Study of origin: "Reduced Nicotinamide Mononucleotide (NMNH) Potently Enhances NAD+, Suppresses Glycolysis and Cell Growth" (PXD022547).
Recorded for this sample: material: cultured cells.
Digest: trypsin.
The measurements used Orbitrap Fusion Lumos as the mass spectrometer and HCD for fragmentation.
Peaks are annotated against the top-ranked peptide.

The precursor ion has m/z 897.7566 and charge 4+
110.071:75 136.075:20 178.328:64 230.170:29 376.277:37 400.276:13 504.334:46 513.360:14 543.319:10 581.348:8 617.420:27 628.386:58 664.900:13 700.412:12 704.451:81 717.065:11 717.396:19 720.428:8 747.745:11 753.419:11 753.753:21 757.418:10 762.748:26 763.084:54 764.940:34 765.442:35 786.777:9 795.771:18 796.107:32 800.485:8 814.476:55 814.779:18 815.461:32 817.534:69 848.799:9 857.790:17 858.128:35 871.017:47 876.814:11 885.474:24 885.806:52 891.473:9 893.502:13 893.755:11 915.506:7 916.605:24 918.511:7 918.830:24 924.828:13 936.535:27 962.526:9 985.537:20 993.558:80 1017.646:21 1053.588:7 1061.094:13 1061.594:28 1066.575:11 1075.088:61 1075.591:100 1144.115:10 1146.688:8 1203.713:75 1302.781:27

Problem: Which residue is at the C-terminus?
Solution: Lysine, written K.

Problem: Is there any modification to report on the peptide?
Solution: Reportable modification: yes; a TMT 6/10/11-plex tag on the N-terminus, deamidation on N4, a TMT 6/10/11-plex tag on K9 and a TMT 6/10/11-plex tag on K27.

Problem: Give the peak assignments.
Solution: y1+ = 376.28; y2+ = 504.33; y3+ = 617.42; y4+ = 704.45; y5+ = 817.53; y6+ = 916.61; y7+ = 1017.65; y8+ = 1146.69; y9+ = 1203.71; y10+ = 1302.78; y11++ = 720.43; b2+ = 400.28; b3+ = 513.36; b4+ = 628.39; b9++ = 664.90; b11++ = 764.94; b12++ = 814.48; b13++ = 871.02; b14++ = 936.54; b15++ = 993.56; b16++ = 1075.09; b17+++ = 762.75; b18+++ = 795.77; b19+++ = 814.78; b20+++ = 857.79; b21+++ = 891.47; b16-NH3++ = 1066.58; precursor-NH3++++ = 893.50; H immonium = 110.07; Y immonium = 136.08; whole tag = 230.17; b17+++ M+1 = 763.08; b11++ M+1 = 765.44; b18+++ M+1 = 796.11; b20+++ M+1 = 858.13; precursor-NH3++++ M+1 = 893.76; b16++ M+1 = 1075.59

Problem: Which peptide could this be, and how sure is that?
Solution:
* (+229.16)-GLLN(+0.98)GASQK(+229.16)AEVIMNYHVGETVLSLQK(+229.16) | 0.99

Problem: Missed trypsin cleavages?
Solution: 1 skipped, after K9.

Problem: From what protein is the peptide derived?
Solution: Splicing factor 3B subunit 3 (SF3B3, Q15393), residues 1080 to 1106.